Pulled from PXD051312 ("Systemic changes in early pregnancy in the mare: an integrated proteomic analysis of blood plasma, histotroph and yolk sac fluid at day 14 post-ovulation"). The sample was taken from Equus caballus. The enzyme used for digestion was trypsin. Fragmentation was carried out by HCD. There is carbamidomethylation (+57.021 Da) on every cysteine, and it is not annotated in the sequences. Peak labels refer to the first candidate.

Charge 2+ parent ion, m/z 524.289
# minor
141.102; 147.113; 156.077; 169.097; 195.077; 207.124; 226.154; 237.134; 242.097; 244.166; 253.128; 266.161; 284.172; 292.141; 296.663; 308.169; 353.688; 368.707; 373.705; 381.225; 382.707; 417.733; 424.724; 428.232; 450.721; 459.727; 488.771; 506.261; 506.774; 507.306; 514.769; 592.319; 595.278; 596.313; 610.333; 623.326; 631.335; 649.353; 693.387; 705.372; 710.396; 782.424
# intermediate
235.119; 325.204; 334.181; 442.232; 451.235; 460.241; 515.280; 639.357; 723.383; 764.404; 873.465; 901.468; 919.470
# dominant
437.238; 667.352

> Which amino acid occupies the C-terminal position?
Lysine (K)

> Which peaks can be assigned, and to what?
147.113 is y1 +K; 284.172 is y2 +H; 381.225 is y3 +P; 723.383 is y7; 488.771 is y9++ +PR; 169.097 is b2 +AP; 325.204 is b3 +R; 610.333 is b6 +PST; 667.352 is b7 +G; 334.181 is b7++; 764.404 is b8 +P; 382.707 is b8++; 901.468 is b9 +H; 451.235 is b9++; 266.161 is y2-H2O; 705.372 is y7-H2O; 308.169 is b3-NH3; 592.319 is b6-H2O; 296.663 is b6-H2O++; 373.705 is b8-H2O++; 442.232 is b9-H2O++; 141.102 is a2; 639.357 is a7; 873.465 is a9; 515.280 is prec-H2O++; 207.124 is int. PH-CO; 235.119 is int. PH; 292.141 is int. GPH; 596.313 is int. PRPSTG

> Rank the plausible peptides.
APRPSTGPHK
Chance of being right: 99%
Next best: n/a